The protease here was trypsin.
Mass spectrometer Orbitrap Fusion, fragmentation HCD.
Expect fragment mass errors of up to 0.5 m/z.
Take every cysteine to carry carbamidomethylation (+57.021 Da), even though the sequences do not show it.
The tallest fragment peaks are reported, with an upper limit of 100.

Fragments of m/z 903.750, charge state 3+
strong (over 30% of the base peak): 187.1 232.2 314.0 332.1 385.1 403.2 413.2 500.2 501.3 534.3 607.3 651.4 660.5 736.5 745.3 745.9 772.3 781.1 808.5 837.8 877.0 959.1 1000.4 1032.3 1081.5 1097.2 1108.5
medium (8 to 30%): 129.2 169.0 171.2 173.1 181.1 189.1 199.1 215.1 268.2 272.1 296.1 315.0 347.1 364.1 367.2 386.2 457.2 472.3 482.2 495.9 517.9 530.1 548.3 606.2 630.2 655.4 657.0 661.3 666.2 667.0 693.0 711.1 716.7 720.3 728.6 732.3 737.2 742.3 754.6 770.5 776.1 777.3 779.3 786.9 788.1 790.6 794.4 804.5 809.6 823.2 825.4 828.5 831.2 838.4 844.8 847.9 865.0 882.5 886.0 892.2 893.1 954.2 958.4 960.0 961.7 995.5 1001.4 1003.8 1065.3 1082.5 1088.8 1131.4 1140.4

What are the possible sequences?
ESDVSEM(+15.99)LELAGLHTSGQSDLFDGR
Assignment confidence: very strong

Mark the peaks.
a2 at 189.1 | b2-H2O at 199.1 | y2-NH3 at 215.1 | y2 at 232.2 | b3 at 332.1 | y3 at 347.1 | b4-H2O at 413.2 | b5-H2O at 500.2 | y5 at 607.3 | y12²⁺ at 660.5 | y13²⁺ at 716.7 | y14²⁺ at 745.3 | y15²⁺ at 781.1 | b7 at 794.4 | y16²⁺ at 837.8 | y18²⁺ at 958.4 | y19²⁺ at 1032.3 | y10 at 1081.5 | y10+i at 1082.5 | b21²⁺ at 1108.5

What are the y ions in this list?
y2, y3, y5, y10, y12, y13, y14, y15, y16, y18 and y19.

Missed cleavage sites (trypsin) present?
None.

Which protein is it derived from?
DNA-directed RNA polymerase subunit beta (rpoB, A0ABU5LLR7, Sphingomonas sanguinis), residues 1229 to 1253.

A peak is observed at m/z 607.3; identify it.
Ion y5 is the peak at m/z 607.3: the last 5 residues (LFDGR), charge 1+.